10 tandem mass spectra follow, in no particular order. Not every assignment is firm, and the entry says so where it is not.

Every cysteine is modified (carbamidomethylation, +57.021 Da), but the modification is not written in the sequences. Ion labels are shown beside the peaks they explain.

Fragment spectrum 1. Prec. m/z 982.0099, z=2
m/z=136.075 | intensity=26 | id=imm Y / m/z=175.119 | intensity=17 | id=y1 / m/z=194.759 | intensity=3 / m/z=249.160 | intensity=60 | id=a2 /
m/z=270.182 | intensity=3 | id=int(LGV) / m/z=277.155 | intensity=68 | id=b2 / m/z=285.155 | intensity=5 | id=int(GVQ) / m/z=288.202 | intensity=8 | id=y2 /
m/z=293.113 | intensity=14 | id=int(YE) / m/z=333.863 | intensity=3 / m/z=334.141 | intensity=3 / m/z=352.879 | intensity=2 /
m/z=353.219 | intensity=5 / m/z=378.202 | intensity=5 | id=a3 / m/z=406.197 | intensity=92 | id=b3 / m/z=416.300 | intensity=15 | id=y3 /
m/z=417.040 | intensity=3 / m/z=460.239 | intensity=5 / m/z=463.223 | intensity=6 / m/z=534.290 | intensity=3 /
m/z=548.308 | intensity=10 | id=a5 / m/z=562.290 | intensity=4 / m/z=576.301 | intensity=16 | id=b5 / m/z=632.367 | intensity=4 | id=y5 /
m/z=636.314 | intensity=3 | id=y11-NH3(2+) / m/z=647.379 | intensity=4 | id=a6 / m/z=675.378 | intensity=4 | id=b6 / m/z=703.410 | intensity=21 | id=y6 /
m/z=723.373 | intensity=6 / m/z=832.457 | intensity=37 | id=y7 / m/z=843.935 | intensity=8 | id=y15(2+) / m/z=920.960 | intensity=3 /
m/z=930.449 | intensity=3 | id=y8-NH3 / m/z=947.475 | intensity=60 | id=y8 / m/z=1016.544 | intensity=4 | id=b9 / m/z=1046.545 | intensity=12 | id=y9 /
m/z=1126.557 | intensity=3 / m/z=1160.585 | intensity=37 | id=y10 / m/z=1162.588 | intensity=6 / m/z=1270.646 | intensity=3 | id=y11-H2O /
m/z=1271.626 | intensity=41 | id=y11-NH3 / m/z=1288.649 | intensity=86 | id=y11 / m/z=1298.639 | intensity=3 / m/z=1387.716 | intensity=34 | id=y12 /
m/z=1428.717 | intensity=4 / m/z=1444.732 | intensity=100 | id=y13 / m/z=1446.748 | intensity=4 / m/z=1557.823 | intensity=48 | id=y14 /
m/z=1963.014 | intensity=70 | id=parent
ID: LYELGVQNVDEASEKLR - high
Explained intensity: 93% | Protein match: DNA-directed RNA polymerase subunit beta (rpoB, A0A060HG39) | Protein positions: 457-473

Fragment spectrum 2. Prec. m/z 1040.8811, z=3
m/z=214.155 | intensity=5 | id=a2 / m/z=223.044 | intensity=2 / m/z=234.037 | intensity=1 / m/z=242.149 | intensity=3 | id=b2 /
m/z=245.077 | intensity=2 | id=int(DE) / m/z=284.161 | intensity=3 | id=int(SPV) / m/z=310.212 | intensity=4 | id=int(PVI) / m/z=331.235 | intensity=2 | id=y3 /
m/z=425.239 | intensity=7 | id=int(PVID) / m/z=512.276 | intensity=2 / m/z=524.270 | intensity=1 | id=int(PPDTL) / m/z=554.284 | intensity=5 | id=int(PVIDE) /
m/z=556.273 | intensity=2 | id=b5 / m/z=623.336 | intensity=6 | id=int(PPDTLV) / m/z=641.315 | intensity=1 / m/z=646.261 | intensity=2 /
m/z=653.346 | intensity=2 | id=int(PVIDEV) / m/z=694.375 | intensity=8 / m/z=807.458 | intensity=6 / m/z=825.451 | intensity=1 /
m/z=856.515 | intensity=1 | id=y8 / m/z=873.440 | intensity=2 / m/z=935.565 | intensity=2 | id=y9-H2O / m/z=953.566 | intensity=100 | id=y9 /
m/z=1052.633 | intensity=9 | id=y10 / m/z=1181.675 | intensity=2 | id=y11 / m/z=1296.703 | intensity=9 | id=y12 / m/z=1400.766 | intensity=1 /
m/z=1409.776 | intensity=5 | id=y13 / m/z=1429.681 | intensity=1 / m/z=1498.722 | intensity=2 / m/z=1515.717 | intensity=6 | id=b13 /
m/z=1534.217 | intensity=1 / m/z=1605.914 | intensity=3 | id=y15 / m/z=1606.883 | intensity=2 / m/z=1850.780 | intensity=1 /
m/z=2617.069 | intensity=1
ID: QIQDAKVDCWLASPVIDEVPPDTLVAIK - fairly high
Explained intensity: 83% | Protein match: PfkB family carbohydrate kinase (NVIE_005540, A0A060HDE7) | Protein positions: 107-134

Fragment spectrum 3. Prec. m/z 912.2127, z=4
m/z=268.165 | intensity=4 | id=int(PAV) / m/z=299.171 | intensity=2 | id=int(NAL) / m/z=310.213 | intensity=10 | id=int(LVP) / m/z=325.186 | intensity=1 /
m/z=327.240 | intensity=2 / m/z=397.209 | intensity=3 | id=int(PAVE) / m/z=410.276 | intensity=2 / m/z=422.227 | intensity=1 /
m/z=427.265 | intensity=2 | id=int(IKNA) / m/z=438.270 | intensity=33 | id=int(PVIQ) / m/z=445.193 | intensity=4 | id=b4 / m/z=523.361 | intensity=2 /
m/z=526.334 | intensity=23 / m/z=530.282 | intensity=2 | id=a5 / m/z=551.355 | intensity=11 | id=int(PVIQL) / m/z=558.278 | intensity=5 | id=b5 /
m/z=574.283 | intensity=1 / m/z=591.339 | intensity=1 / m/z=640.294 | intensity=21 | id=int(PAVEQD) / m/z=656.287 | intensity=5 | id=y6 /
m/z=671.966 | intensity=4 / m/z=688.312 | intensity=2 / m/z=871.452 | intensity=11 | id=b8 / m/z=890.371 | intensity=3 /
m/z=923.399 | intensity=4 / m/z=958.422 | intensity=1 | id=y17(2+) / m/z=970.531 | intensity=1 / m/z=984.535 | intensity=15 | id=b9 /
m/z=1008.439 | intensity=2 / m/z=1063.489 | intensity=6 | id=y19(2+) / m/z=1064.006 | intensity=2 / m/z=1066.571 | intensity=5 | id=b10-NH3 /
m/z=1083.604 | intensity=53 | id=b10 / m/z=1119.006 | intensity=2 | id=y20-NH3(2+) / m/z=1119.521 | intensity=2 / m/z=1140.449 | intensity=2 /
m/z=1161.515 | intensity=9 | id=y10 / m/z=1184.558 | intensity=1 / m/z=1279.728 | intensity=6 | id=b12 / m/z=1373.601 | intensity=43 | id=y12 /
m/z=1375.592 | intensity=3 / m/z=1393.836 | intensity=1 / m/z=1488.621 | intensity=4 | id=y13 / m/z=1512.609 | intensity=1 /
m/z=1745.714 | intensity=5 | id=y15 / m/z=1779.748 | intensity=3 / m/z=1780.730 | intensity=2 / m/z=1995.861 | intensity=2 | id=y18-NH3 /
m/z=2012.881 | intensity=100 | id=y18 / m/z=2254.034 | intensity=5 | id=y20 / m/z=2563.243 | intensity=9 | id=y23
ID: SLEDIKNALVPVIQLPAVEQDPDAYRDYGSDSK - fairly high
Explained intensity: 85% | Protein match: Putative ferredoxin-dependent sulfite reductase (sir, A0A060HMR1) | Protein positions: 578-610

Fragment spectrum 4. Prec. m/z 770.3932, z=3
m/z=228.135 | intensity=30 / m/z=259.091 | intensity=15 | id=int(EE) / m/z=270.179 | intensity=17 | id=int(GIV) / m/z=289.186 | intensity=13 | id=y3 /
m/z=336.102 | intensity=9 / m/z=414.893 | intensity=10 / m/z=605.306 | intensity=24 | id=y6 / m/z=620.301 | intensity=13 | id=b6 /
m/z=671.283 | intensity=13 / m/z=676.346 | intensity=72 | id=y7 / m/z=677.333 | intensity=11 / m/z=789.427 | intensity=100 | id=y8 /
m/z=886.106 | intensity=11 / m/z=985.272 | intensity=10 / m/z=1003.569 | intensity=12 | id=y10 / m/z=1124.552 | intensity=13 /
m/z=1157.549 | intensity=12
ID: ASYQGIVLSEEETLLANAMAAK - fairly high
Explained intensity: 69% | Protein match: Putative Uncharacterized membrane-associated protein (NVIE_015120, A0A060HRC9) | Protein positions: 221-242

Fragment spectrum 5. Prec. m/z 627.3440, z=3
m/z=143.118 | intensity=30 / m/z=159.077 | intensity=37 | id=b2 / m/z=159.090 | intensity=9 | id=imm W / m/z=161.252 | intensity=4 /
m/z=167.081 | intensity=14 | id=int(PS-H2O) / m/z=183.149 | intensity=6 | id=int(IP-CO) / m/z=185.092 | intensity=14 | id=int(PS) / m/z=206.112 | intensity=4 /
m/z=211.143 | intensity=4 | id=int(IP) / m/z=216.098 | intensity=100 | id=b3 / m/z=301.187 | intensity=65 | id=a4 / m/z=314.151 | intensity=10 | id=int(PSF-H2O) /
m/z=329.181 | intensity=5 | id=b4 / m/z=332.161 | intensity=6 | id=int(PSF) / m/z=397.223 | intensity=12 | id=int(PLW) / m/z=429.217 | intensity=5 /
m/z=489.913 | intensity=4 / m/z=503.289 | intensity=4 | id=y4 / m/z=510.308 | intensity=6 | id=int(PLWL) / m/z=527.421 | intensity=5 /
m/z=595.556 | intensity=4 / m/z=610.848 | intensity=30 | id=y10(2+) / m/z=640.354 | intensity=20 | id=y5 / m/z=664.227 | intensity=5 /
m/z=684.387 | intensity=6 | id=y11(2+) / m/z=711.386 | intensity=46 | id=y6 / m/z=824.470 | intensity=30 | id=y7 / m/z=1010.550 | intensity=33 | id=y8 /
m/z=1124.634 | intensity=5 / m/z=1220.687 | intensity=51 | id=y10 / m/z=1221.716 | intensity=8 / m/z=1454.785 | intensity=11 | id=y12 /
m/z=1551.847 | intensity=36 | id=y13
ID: TGGIPSFPLWLAHTQVR - high
Explained intensity: 88% | Protein match: Threonine--tRNA ligase (thrS, A0A060HL75) | Protein positions: 506-522

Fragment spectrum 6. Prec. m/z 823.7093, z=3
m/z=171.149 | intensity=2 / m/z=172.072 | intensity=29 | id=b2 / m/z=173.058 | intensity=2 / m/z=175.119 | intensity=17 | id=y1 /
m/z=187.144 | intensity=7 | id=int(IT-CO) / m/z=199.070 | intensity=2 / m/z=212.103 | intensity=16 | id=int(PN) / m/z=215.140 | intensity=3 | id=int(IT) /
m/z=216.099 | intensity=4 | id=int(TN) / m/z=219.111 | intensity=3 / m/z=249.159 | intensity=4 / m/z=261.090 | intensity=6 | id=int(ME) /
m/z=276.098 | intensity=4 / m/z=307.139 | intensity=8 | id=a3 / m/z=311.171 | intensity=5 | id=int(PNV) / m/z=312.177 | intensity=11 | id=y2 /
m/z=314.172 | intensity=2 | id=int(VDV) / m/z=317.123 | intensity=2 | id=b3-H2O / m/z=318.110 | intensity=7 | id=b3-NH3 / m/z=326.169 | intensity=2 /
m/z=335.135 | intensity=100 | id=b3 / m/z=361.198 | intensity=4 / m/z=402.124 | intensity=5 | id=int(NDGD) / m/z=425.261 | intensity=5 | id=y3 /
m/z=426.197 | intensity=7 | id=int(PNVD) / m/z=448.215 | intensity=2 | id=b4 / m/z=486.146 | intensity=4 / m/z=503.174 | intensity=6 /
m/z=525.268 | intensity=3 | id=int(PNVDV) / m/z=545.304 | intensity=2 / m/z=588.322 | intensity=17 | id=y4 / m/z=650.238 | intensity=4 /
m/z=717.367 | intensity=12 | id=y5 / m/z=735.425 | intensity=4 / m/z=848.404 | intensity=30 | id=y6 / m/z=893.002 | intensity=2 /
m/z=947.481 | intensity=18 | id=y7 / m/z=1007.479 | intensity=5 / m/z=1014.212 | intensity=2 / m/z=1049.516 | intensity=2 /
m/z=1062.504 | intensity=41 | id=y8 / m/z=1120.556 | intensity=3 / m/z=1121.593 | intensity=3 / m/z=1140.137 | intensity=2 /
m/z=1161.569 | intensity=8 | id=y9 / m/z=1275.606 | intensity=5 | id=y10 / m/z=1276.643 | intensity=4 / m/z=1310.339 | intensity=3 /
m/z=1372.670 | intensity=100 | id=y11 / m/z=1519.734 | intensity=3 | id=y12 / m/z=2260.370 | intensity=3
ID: NGYITNDGDFPNVDVMEYLHR - high
Explained intensity: 87% | Protein match: Aldo/keto reductase (NVIE_005970, A0A060HHH8) | Protein positions: 170-190

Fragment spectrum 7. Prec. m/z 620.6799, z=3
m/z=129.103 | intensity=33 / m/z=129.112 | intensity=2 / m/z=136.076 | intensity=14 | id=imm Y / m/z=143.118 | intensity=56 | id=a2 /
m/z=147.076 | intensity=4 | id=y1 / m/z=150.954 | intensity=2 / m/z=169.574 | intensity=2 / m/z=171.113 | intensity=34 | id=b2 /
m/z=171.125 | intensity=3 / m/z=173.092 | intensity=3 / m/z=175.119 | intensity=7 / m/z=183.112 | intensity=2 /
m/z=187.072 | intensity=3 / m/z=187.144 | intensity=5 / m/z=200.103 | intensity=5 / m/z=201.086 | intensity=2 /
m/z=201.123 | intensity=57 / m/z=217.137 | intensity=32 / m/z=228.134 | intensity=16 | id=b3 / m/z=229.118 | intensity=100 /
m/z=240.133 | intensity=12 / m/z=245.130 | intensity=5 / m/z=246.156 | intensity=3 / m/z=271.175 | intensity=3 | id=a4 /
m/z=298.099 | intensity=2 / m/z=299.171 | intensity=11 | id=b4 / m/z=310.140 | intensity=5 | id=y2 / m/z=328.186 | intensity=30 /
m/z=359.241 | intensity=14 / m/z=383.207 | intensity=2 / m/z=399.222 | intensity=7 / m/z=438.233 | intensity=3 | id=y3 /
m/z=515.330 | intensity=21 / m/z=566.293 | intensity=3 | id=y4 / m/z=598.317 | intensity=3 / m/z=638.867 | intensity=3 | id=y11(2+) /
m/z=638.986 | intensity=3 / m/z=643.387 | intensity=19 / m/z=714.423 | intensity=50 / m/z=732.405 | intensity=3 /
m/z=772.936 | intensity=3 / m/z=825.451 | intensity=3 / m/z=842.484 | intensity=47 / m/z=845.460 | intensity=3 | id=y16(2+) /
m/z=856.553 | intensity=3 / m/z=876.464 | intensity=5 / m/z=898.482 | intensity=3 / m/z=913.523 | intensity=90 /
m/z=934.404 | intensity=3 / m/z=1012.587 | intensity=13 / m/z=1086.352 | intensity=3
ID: AVGAVGEKGLEGLLQKYQ - fairly high
Explained intensity: 20% | Protein match: Putative thioredoxin (trxA1, A0A060HL08) | Protein positions: 96-113

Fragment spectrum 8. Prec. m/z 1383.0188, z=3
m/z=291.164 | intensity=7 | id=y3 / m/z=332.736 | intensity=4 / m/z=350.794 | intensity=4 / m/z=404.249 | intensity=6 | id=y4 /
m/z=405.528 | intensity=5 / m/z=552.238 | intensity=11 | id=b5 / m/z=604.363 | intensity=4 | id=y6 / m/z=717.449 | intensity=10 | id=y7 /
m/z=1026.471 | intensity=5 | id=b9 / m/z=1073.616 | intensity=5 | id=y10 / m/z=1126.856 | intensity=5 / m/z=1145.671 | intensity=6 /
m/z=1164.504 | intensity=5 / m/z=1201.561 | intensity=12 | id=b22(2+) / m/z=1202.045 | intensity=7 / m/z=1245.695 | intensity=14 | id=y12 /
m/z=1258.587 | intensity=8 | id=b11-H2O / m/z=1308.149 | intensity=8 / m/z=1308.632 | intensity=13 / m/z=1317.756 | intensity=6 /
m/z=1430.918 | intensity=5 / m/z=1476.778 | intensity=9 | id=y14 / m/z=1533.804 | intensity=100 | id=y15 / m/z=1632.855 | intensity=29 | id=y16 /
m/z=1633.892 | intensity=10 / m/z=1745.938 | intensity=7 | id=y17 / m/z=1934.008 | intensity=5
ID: IHGEDFNNVHLHEASSVDTLADIVGCATALQDLSLLGSK - fairly high
Explained intensity: 73% | Protein match: Nickel pincer cofactor biosynthesis protein LarC (NVIE_013770, A0A060HR12) | Protein positions: 119-157

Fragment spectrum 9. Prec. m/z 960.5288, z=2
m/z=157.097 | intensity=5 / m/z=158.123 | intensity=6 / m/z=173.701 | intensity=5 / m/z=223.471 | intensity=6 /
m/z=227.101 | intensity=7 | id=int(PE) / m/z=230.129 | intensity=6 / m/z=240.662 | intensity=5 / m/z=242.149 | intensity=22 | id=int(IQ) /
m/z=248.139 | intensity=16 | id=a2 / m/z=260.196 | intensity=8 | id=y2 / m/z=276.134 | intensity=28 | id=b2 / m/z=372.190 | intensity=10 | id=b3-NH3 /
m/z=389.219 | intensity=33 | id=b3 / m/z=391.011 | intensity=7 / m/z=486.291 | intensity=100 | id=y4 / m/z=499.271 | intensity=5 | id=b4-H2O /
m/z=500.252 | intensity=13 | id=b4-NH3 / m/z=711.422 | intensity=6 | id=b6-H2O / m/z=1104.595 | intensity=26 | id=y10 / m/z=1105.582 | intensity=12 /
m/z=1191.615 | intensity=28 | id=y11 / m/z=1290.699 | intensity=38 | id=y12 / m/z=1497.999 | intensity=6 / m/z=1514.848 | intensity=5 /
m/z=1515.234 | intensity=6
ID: QFIQLVSPSSFSIPEIK - fairly high
Explained intensity: 83% | Protein match: site-specific DNA-methyltransferase (adenine-specific) (NVIE_009150, A0A060HIJ7) | Protein positions: 1063-1079

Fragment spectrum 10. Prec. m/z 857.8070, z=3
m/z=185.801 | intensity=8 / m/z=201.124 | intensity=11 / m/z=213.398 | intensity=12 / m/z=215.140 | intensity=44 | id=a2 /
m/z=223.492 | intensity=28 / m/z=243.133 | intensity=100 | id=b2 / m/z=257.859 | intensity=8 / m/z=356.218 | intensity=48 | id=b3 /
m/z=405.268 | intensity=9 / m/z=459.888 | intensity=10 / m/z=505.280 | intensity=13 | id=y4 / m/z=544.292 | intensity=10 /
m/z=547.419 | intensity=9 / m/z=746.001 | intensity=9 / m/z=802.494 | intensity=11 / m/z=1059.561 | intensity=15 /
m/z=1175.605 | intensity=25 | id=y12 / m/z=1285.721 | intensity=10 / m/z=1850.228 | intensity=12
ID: LELVETTLRDLIGGGSDALLQMVK - low

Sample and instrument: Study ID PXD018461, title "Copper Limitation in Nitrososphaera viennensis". Derived from Nitrososphaera viennensis EN76. The sample was digested using trypsin. Instrument | Q Exactive Plus. Note that fragments of known charge are reported as if singly charged.